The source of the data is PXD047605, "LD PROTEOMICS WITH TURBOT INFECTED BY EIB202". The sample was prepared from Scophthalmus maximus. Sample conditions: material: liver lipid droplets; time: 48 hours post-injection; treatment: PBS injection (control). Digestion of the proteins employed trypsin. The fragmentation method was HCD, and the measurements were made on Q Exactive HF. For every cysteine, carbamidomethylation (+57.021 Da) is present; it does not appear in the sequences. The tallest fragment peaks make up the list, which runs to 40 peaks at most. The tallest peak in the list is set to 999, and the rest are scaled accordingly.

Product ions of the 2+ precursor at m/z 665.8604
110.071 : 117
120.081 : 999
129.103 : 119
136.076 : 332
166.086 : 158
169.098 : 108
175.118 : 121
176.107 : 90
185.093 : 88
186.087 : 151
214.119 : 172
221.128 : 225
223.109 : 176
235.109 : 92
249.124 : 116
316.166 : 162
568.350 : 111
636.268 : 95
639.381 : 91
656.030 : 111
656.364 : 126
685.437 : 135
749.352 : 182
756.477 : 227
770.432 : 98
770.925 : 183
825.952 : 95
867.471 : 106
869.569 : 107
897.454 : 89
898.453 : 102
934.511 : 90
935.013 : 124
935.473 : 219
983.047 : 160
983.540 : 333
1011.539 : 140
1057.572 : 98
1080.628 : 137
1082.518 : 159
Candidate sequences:
#1 YSPLVHGLIGQF (55%)
What each peak is: 110.071 H immonium; 120.081 F immonium; 136.076 Y immonium; 166.086 y1; 223.109 a2; 867.471 b8; 1080.628 y10